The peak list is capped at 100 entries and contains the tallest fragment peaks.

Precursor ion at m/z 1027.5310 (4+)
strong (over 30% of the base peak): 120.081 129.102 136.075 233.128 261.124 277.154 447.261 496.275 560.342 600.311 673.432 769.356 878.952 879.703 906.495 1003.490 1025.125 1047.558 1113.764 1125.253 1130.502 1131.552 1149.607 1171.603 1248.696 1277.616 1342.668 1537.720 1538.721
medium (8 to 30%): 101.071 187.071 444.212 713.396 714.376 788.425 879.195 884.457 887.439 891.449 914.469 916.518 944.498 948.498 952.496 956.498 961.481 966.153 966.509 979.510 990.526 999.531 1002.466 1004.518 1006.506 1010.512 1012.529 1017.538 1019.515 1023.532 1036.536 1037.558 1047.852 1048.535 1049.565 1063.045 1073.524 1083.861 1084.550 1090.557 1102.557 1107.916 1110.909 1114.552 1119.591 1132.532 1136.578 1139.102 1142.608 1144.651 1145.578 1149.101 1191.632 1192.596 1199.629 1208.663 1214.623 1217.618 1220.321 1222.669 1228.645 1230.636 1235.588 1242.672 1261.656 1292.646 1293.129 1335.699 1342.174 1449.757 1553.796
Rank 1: LYVALLETYQQPDGSIRIPEALVPYFGADC(pam)IRPEQA, low
Marked peaks: [(444.212, "y4"), (600.311, "y5 +R"), (713.396, "y6 +I"), (887.439, "y7 +C(pam)"), (1002.466, "y8 +D"), (1073.524, "y9 +A"), (1277.616, "y11 +FG"), (1537.720, "y13 +PY"), (769.356, "y13 2+"), (1102.557, "y29 3+"), (1145.578, "y30 3+ +E"), (277.154, "b2 +LY"), (447.261, "b4 +VA"), (560.342, "b5 +L"), (673.432, "b6 +L"), (1149.607, "y20-H2O 2+"), (101.071, "Q immonium"), (120.081, "F immonium"), (136.075, "Y immonium"), (1538.721, "y13 isotope")]

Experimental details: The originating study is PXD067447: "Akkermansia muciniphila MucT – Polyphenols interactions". Derived from Akkermansia muciniphila ATCC BAA-835. The proteins underwent trypsin digestion. The instrument in this experiment was Orbitrap Exploris 480; ions were fragmented by HCD.